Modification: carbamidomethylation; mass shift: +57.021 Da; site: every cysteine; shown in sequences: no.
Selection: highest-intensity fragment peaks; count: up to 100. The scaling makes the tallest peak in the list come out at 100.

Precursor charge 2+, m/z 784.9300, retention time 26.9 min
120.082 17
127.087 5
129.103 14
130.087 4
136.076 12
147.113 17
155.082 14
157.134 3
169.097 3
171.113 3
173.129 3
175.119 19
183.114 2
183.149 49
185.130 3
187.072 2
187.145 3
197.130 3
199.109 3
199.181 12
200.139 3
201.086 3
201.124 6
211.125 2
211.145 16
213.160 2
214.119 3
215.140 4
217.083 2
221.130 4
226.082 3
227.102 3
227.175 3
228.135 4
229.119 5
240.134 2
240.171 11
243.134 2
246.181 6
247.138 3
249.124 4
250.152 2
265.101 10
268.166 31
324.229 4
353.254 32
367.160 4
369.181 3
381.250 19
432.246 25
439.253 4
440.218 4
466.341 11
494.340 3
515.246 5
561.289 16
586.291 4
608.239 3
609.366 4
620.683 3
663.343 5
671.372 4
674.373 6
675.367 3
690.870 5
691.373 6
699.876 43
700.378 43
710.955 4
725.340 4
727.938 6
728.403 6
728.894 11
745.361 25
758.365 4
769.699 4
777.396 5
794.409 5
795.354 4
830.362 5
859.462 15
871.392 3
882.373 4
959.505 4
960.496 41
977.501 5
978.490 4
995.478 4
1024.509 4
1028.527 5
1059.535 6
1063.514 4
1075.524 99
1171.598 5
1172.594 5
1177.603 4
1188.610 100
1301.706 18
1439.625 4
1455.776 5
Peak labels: 127.087 internal-GP-CO, 129.103 y1-H2O, 130.087 y1-NH3, 147.113 y1, 155.082 internal-GP, 157.134 internal-AL-CO, 171.113 b2, 183.149 internal-PI-CO, 185.130 internal-AL, 187.072 internal-Q(+0.98)G, 199.181 internal-IL-CO, 201.124 internal-LD-CO, 211.145 internal-PI, 215.140 internal-LQ(+0.98)-CO, 217.083 internal-DT, 227.175 internal-IL, 229.119 internal-LD, 240.171 a3, 243.134 internal-LQ(+0.98), 246.181 y2, 250.152 b3-H2O, 268.166 b3, 324.229 internal-PIL, 353.254 a4, 381.250 b4, 432.246 y4, 439.253 internal-PILD, 466.341 a5, 494.340 b5, 561.289 y5, 586.291 y11-NH3^2, 609.366 b6, 674.373 y6, 690.870 y13-H2O^2, 691.373 y13-NH3^2, 699.876 y13^2, 700.378 y13^2 M+1, 859.462 y8, 960.496 y9, 1075.524 y10, 1171.598 y11-NH3, 1172.594 y11-NH3 M+1, 1177.603 b12-NH3, 1188.610 y11, 1301.706 y12, 1455.776 y14
Proposed sequence: IGPILDTNALQ(+0.98)GEVK
Conf.: 99%
Elemental formula: C69H117N17O24
Calculated monoisotopic mass: 1567.8457 Da
Precursor mass error: -0.2 ppm
Bond coverage: 12 of 14
Species: Homo sapiens
Order not fixed by the main ion series: N8-A9, G12-E13

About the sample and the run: The sample originates from Homo sapiens. Protease: trypsin. Fragmentation = HCD.